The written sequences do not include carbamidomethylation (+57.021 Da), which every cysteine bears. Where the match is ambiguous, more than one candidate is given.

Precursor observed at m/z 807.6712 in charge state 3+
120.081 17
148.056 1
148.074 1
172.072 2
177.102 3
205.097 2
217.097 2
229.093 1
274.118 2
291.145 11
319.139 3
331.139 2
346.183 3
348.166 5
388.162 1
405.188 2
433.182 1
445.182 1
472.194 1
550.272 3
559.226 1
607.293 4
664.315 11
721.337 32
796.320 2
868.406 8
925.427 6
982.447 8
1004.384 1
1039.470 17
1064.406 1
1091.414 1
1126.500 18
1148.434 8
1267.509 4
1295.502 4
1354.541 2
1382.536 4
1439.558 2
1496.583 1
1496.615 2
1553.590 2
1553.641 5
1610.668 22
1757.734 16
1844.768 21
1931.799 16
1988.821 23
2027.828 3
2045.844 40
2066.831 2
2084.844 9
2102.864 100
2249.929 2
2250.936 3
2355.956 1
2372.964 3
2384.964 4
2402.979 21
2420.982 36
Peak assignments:
2249.929  y30
172.072  b3 +GGG
229.093  b4 +G
120.081  imm F
2250.936  y30 isotope
Ranking:
  GGGGGGGGGGGGGGGGAGAGGGSDFGCSAAAPR (0.60)
Precursor neutral mass: 2419.992 Da

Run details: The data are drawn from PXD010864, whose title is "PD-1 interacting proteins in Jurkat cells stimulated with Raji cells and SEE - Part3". Sample species: Homo sapiens. Affinity purification-mass spectrometry of Twin-Strep-tagged PD-1 expressed in Jurkat T cells to define the PD-1 interactome after contact with Raji B cells, with or without PD-L1 and the superantigen SEE. Cells were lysed before or 2 and 5 min after contact, with untagged PD-1 Jurkat cells as specificity controls, in three biological replicates. The runs here are peak lists from data-dependent runs used for spectral library building. Experimental condition: strain: Jurkat T cells with Raji B cells; material: cell lysate; extract: Strep-Tactin affinity purification of PD-1 complexes. Enzyme: trypsin. The instrument was Orbitrap Fusion Lumos. Fragment m/z values are singly charged equivalents where a charge could be assigned, and as recorded otherwise.